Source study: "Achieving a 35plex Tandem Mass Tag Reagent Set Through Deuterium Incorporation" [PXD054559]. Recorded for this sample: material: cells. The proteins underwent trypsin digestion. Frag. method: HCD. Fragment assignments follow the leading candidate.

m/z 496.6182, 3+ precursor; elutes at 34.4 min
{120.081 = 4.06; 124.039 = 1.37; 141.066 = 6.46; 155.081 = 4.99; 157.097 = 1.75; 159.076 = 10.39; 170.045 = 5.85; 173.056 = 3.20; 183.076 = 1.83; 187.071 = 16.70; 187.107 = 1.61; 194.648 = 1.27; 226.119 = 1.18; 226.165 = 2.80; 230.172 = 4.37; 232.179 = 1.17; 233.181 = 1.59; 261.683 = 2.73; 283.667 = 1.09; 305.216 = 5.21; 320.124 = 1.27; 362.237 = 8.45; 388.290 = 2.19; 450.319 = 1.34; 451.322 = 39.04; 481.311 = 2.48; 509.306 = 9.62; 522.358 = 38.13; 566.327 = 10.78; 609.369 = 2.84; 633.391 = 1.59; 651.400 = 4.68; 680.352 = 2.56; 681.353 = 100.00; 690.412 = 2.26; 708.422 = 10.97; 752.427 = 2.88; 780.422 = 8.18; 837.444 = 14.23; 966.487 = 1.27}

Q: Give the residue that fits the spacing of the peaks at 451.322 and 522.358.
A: Gap of 71.036 observed, consistent with residue mass 71.037 for alanine (A).

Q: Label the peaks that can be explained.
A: {"imm(F)": 120.081, "internal VG": 157.097, "internal GE-28": 159.076, "internal GD": 173.056, "internal GE": 187.071, "y1^2+": 226.165, "y2^2+": 261.683, "tag ion": 305.216, "internal FGD": 320.124, "b1": 362.237, "y1": 451.322, "a2": 481.311, "b2": 509.306, "y2": 522.358, "b3": 566.327, "y3-18": 633.391, "y3": 651.400, "b4": 681.353, "y4-18": 690.412, "y4": 708.422, "a5": 752.427, "b5": 780.422, "b6": 837.444, "b7": 966.487}

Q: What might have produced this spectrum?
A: [+304.2071]-GFGDVGEAK[+304.2071]
Probability correct: 99%